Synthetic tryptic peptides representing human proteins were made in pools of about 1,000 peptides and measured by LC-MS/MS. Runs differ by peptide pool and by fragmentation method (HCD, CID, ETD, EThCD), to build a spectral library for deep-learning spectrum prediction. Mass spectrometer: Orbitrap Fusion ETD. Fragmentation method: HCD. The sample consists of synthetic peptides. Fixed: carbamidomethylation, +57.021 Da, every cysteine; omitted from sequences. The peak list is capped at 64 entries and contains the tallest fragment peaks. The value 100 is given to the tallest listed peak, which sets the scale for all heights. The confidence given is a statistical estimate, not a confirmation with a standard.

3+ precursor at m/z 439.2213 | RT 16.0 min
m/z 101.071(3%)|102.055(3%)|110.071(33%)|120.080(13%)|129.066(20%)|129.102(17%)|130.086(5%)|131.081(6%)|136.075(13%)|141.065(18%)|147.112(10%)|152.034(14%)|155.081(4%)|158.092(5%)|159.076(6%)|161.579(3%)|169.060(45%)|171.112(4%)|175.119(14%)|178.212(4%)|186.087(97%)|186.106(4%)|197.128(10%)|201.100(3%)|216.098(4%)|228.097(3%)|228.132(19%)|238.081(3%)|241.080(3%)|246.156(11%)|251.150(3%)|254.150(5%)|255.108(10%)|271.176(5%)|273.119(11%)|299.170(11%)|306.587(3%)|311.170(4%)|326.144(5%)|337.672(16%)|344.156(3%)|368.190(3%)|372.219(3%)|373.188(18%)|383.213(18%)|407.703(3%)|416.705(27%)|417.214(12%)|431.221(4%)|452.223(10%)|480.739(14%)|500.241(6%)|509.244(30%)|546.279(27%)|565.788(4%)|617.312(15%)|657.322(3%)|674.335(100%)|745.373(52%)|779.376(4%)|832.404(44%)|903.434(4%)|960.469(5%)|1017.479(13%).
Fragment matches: 101.071 imm(Q), 110.071 imm(H), 129.066 GA internal, 131.081 AS-CO internal, 136.075 imm(Y), 141.065 AS-H2O internal, 158.092 a2, 159.076 AS internal, 169.060 b2-NH3, 171.112 LG internal, 175.119 y1, 186.087 b2, 216.098 GAS internal, 228.132 LGG internal, 246.156 y2, 271.176 a3, 273.119 GGAS internal, 299.170 b3, 337.672 y6 2+, 373.188 y7 2+, 383.213 y3, 407.703 y8-H2O 2+, 416.705 y8 2+, 417.214 y8 2+ isotope, 452.223 y9 2+, 480.739 y10 2+, 500.241 y11-H2O 2+, 509.244 y11 2+, 546.279 y4, 565.788 y12 2+, 617.312 y5, 674.335 y6, 745.373 y7, 832.404 y8, 903.434 y9, 960.469 y10, 1017.479 y11
Proposed sequence: GQLGGASAGAYHAR
P(correct): 99%
Other candidates: n/a
PTMs: none; Formula: C55H86N20O18; Error: -0.6 ppm; Explained intensity: 83%; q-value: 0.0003; Termini: one end was not made by the enzyme; Residues the ladder does not order: G1-Q2